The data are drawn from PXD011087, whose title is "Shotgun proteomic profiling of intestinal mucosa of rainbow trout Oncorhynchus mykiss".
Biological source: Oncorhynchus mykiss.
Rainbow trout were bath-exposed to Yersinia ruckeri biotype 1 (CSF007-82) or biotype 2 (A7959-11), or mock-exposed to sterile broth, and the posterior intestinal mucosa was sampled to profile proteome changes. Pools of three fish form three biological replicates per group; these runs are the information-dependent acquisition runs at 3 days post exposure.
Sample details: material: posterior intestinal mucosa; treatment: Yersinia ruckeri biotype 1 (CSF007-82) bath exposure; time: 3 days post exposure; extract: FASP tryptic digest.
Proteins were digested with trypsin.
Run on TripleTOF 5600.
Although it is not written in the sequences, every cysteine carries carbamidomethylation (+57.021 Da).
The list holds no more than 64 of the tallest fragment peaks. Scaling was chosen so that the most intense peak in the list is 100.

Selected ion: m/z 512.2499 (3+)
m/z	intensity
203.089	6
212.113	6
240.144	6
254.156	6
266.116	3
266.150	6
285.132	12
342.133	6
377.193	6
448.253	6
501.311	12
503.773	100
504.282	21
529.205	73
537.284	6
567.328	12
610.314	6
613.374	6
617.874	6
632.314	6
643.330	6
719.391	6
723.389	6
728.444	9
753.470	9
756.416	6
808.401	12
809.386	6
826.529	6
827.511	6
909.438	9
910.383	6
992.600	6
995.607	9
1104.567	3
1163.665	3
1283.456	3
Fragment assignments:
int. APP 266.150
b(2)+ 285.132
y(7)++ 377.193
y(9)++ 503.773
b(4)+ 529.205
y(5)+ 567.328
Best match: HFEDPRDAPPPTR
Match probability: 90%
Chemical formula: C67H99N21O21; Calculated monoisotopic mass: 1533.7324 Da; Error: -3.0 ppm; Intensity explained: 49%; Cleavages seen: 4 of 12; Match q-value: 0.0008; Measured neutral mass: 1533.728 Da; Order not shown by the fragments: H1-F2, E3-D4, P5-R6, D7-A8, P9-R13